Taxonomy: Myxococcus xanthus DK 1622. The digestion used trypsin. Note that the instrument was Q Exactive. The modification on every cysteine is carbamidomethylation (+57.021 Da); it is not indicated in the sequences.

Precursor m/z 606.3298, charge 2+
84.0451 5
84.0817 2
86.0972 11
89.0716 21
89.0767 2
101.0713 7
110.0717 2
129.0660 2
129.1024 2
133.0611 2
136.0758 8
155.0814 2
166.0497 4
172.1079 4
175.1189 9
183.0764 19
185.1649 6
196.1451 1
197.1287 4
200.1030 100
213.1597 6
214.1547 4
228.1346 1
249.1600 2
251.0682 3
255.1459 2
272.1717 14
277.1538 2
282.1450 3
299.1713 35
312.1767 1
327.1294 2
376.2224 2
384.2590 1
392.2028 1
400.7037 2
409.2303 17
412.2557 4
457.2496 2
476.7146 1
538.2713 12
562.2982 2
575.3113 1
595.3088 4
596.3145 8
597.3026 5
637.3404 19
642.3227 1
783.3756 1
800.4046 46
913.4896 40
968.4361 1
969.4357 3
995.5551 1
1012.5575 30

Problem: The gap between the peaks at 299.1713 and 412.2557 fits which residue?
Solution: For a gap of 113.0844, the match is leucine or isoleucine (L/I), with residue mass 113.0841.

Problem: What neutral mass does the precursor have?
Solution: In daltons, 1210.645, from (m/z − 1.00728) × 2.

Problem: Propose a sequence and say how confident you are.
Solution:
#1 AQVLYVEHPR (secure)

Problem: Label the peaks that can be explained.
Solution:
mz,ion
84.05,imm E-H2O
86.10,imm L/I
101.07,imm Q
110.07,imm H
136.08,imm Y
172.11,a2
175.12,y1
183.08,b2-NH3
185.16,int(VL-CO)
200.10,b2
213.16,int(VL)
228.13,int(QV)
249.16,int(LY-CO)
255.15,y2-NH3
272.17,y2
277.15,int(LY)
282.15,b3-NH3
299.17,b3
376.22,int(VLY)
384.26,a4
392.20,y3-NH3
400.70,y6++
409.23,y3
412.26,b4
457.25,y7++
538.27,y4
562.30,y9-NH3++
637.34,y5
783.38,y6-NH3
800.40,y6
913.49,y7
1012.56,y8

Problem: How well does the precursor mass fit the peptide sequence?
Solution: Calculated m/z 606.3302 implies an error of -0.7 ppm.

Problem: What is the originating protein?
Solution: DUF4139 domain-containing protein (MXAN_0657, Q1DEJ8), residues 500 to 509.

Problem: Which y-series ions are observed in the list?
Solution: y1, y2, y3, y4, y5, y6, y7 and y8.